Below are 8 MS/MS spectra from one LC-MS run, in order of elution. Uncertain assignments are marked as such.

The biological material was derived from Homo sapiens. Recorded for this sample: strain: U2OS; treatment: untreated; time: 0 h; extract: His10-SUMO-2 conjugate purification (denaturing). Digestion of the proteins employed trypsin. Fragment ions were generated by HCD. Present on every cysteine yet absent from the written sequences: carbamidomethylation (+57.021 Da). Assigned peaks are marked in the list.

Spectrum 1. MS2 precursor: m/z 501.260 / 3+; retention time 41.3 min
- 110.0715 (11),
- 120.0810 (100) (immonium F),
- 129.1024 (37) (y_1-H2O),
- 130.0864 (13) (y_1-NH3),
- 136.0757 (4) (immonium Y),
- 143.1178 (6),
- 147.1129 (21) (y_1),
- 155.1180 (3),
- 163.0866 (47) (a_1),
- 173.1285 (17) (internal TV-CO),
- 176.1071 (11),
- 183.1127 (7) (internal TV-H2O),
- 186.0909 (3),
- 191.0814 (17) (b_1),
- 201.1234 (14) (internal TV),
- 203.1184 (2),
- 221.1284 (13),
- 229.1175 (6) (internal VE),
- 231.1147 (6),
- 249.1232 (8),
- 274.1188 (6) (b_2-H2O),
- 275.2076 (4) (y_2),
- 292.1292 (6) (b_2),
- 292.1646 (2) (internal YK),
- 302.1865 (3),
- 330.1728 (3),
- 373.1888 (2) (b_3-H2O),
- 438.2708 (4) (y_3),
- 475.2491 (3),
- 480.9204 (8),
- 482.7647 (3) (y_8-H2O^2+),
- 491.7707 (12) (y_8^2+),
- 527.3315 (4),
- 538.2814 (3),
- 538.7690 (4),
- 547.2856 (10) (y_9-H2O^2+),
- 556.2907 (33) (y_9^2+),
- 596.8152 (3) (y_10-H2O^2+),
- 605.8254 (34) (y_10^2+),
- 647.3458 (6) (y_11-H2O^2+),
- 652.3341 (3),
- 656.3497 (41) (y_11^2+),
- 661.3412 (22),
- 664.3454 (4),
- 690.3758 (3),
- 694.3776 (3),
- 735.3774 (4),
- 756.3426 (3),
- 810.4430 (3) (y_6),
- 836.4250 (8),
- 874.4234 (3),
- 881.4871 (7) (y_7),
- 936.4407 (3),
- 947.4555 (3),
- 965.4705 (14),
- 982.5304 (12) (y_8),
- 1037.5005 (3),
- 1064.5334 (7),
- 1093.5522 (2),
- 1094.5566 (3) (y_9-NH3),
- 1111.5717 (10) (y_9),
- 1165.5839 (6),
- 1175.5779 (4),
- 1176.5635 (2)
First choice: (carb)-FTVETASREYKK (firm)
Modified residues: carbamylation on the N-terminus
Species: Homo sapiens

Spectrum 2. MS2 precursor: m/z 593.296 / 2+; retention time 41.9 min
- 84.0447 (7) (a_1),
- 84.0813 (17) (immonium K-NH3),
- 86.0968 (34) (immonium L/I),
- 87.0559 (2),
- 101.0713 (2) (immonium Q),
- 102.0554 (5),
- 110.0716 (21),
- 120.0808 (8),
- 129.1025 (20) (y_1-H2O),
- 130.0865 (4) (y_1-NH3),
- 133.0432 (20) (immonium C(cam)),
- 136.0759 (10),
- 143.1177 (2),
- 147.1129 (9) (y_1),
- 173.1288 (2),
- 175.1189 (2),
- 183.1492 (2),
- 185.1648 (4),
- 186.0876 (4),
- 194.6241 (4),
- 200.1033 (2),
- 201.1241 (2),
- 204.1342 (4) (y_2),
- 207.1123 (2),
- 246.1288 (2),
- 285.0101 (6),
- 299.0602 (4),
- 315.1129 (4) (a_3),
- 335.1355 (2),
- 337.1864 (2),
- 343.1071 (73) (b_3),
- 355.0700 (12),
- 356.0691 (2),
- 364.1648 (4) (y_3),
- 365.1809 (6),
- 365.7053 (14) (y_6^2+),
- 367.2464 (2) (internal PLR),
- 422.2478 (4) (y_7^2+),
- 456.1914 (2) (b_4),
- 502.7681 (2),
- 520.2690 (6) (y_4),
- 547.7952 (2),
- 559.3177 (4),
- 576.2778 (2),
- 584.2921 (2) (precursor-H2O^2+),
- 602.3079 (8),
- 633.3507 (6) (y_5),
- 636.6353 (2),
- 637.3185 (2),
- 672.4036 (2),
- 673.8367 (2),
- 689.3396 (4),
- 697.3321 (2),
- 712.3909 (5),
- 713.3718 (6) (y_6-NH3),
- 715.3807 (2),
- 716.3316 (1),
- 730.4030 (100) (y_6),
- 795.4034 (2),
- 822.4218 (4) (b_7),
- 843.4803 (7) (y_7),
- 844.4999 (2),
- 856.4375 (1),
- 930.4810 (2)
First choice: (pyro)-QACLPLRCGK (firm)
Modified residues: cyclisation to pyroglutamate on the N-terminus
Species: Homo sapiens

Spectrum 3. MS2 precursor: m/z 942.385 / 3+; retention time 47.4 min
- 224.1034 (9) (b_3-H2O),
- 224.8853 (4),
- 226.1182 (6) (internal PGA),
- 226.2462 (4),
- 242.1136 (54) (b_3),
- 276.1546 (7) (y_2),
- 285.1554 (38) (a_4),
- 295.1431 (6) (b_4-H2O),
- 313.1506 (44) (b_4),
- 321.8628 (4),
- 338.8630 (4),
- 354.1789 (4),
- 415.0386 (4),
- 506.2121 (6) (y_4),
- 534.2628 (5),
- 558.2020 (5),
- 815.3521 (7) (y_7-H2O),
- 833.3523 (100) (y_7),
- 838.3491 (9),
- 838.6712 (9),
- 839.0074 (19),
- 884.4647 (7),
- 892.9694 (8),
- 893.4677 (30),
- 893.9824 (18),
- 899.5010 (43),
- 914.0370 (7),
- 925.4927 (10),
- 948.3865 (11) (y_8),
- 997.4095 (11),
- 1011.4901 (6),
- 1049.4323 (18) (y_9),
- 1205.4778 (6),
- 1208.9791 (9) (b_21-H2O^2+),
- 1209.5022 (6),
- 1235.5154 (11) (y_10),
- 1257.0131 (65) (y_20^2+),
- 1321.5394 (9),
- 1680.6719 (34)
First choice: SPGAPCQECSRCSLWTDPTEDDEK (good)
Modified residues: only the fixed ones
Species: Homo sapiens

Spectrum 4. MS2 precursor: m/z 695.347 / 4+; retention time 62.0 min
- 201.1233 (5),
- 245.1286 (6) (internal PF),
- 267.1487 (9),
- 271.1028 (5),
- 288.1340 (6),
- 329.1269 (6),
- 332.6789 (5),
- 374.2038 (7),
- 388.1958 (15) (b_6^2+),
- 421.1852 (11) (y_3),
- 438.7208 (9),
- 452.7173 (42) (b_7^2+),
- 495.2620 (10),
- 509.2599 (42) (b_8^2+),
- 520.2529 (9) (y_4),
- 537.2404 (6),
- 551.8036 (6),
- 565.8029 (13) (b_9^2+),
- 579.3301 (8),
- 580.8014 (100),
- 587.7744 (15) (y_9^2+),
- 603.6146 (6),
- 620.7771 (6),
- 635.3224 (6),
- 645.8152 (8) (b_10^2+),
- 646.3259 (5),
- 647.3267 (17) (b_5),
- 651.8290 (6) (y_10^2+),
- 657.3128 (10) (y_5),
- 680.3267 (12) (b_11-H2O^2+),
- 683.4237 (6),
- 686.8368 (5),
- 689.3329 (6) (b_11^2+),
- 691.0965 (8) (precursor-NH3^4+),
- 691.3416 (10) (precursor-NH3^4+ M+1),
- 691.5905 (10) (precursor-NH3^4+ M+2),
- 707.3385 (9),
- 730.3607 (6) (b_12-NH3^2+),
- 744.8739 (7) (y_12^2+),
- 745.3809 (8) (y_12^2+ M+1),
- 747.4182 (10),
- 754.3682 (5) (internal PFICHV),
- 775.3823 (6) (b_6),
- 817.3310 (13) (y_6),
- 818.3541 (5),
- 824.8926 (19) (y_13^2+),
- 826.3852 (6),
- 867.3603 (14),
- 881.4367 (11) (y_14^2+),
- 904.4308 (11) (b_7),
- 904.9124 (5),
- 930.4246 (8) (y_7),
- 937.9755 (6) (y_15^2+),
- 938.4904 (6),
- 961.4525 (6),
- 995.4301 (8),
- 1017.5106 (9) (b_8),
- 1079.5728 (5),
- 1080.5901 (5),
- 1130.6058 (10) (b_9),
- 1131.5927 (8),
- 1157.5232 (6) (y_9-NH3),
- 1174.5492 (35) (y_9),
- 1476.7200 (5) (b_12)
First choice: (pyro)-QLERHQELLCSVKPFICHVCNK (firm)
Modified residues: cyclisation to pyroglutamate on the N-terminus
Species: Homo sapiens

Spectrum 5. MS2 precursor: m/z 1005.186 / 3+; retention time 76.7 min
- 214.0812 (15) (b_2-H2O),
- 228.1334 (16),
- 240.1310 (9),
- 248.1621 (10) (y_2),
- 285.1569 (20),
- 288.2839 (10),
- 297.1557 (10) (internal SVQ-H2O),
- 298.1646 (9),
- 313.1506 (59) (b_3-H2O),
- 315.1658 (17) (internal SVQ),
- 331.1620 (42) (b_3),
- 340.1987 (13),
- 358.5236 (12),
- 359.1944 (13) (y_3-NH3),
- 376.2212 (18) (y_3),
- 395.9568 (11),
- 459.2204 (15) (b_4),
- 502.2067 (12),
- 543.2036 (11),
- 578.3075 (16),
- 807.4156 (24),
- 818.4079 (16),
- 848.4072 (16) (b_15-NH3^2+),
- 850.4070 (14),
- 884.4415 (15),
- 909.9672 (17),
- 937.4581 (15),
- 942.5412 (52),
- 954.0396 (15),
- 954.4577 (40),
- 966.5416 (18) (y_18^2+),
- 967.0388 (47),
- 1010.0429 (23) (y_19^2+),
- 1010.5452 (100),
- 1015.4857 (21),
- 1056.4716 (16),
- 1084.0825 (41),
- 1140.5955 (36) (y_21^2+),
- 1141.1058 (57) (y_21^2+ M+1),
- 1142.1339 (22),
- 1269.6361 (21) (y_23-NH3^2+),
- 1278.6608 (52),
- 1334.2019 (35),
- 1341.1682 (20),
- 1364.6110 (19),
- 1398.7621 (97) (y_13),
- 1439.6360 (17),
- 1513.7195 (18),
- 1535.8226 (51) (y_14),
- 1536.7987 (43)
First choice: (carb)-TSVQFQNFSPTVVHPGDLQTQLAVQTK (good)
Modified residues: carbamylation on the N-terminus
Species: Homo sapiens

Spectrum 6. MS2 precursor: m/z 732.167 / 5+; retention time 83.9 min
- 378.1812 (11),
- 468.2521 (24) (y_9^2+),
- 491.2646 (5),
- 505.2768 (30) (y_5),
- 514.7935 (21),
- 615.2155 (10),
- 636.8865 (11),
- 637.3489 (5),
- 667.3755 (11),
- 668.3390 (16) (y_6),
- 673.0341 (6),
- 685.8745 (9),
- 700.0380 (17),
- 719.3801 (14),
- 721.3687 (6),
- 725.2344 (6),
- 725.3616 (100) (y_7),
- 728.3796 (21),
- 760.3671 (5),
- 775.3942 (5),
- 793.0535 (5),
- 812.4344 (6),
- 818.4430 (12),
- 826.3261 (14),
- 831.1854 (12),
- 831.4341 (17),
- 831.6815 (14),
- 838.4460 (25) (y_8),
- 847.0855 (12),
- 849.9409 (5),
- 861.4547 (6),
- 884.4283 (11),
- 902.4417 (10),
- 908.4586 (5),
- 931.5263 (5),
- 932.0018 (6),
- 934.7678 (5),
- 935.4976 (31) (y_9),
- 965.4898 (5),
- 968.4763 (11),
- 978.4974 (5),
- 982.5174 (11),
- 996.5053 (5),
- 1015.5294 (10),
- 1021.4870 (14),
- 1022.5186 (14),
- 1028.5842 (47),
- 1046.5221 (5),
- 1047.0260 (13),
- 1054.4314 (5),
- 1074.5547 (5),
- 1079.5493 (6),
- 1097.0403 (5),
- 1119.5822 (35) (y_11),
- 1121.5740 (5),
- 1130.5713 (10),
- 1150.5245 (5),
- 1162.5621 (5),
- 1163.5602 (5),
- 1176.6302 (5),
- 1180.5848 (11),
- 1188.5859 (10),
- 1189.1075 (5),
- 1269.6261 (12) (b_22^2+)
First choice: VDMTTEEIDALVHREIISHNAYPSPLGYGGFPK (tentative)

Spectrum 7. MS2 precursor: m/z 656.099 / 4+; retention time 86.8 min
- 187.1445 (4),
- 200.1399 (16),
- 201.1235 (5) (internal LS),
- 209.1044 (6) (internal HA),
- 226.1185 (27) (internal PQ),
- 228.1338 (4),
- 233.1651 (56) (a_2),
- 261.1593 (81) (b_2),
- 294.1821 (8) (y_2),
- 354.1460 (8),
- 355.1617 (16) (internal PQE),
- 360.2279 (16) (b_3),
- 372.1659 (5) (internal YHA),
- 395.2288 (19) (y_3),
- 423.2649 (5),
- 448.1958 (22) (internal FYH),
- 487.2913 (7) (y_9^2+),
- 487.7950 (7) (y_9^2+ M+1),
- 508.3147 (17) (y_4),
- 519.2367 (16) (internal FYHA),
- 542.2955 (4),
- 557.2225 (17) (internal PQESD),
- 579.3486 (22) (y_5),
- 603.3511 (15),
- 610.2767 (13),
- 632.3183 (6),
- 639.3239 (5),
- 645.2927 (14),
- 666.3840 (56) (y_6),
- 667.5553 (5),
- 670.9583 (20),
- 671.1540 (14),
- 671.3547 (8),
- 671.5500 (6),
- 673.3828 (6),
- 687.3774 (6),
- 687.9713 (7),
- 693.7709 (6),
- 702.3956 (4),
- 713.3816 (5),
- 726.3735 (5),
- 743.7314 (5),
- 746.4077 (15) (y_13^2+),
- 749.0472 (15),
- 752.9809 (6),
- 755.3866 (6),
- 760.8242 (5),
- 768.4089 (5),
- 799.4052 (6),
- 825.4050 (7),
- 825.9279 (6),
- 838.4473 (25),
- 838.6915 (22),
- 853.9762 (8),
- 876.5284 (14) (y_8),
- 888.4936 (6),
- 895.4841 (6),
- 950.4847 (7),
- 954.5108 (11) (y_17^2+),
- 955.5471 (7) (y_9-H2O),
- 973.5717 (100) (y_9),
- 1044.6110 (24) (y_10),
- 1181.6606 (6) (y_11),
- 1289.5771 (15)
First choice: LFVPQESDTLFYHAPPLSAITFK (firm)
Modified residues: none
Species: Homo sapiens

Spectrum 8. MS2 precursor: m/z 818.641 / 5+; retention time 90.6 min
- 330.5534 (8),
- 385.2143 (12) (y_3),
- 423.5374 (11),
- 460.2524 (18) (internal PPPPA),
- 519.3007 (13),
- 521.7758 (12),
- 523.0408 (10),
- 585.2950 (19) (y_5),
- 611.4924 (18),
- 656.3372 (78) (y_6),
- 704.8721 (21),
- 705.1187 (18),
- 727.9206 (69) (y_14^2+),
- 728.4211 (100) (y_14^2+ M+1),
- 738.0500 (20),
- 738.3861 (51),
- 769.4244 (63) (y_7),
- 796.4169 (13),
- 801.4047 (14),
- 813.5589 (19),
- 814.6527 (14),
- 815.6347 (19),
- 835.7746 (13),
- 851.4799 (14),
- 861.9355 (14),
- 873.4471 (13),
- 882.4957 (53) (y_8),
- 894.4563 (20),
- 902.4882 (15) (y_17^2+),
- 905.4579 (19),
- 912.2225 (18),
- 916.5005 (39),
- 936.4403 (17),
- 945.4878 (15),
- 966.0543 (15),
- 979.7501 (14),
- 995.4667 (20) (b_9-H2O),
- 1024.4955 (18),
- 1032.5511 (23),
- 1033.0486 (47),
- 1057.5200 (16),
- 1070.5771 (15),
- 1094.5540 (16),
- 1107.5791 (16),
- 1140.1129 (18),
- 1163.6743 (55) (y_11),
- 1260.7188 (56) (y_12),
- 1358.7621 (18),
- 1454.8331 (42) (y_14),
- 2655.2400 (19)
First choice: SQTEQTQPLSLSLKPDPLAHLSMMPPPPALLLAEATHK at M+1 (tentative)